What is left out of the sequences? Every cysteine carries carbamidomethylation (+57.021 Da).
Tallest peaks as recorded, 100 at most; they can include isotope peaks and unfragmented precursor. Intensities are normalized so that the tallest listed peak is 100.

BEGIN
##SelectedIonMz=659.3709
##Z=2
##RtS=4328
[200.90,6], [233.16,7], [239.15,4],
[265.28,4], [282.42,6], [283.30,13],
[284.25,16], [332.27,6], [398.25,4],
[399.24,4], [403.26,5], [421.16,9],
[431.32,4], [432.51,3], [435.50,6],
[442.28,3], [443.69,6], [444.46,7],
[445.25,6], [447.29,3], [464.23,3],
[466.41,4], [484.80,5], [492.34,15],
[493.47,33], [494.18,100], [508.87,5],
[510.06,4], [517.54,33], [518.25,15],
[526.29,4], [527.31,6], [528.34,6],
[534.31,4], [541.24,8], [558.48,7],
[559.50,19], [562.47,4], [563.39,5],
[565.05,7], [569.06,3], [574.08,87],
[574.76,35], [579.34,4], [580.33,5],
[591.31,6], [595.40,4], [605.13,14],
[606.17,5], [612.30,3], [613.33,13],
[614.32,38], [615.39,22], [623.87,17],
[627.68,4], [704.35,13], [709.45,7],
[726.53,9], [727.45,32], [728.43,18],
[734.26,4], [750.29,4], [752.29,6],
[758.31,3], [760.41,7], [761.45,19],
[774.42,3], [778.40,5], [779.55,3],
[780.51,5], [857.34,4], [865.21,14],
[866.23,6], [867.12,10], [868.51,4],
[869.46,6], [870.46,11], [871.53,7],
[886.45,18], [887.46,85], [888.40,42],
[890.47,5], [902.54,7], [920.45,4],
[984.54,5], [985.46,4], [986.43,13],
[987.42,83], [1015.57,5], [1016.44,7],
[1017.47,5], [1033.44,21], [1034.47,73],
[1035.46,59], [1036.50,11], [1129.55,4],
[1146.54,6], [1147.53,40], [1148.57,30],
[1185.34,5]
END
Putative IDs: {"AVLFCLSEDK[+4.0251]K[+4.0251]": "99%"}
Monoisotopic mass: 1316.7250 Da
Mass error: +1.7 ppm
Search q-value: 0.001
Residues whose order the peaks leave open: none
Ions assigned:
* 887.46 = y7
* 1034.47 = y8
* 888.40 = y7 M+1
* 1147.53 = y9
* 614.32 = y5
* 574.76 = y9++
* 727.45 = y6
* 1148.57 = y9 M+1
* 728.43 = y6 M+1
* 623.87 = y10++
* 284.25 = b3
* 518.25 = y8++
* 704.35 = b6
* 283.30 = y2
* 870.46 = y7-NH3
* 871.53 = y7-NH3 M+1
* 1016.44 = y8-H2O
* 709.45 = y6-H2O
* 591.31 = b5
* 527.31 = y4
* 869.46 = y7-H2O
* 403.26 = a4
* 398.25 = y3
* 920.45 = b8
* 1129.55 = y9-H2O
* 431.32 = b4
* 265.28 = y2-H2O

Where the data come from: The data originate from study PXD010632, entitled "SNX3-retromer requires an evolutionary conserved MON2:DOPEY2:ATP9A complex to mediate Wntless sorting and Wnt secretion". The sample originates from Homo sapiens. Experimental condition: strain: RPE-1; material: cell lysate; extract: GFP nanotrap immunoprecipitation; silac channels: GFP (light), GFP-SNX3 (medium), GFP-SNX12 (heavy). The proteins had been digested by trypsin. Fragmentation by CID; spectra measured on LTQ Orbitrap Velos. Fragments were measured at unit resolution, so match them within 0.5 m/z.